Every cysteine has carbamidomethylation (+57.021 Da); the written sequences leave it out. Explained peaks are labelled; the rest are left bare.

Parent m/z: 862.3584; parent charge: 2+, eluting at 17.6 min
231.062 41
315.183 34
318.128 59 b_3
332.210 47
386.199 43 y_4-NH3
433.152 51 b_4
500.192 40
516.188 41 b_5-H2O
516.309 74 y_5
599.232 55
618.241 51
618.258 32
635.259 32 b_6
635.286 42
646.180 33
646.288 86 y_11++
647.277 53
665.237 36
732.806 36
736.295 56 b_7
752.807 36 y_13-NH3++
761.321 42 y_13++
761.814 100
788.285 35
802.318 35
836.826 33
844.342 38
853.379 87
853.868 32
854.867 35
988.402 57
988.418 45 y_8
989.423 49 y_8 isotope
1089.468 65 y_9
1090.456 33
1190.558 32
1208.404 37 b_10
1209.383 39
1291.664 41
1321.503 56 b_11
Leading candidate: TTDDTTTDNY[+79.9663]IAQGK
Confidence: secure, 99%
Formula: C67H107N18O33P | Intensity explained: 41% | Bonds covered: 7 of 14 | From protein: tRNA (guanine(27)-N(2))-dimethyltransferase (TRMT1L, Q7Z2T5) | Protein positions: 595-609 | Residues whose order the peaks leave open: D8-Y10, A12-K15

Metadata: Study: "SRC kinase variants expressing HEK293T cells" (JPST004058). Sampled organism(s): Homo sapiens. Sample details: strain: HEK293T; material: cell lysate; extract: TiO2 phosphopeptide enrichment. Proteins were digested with trypsin.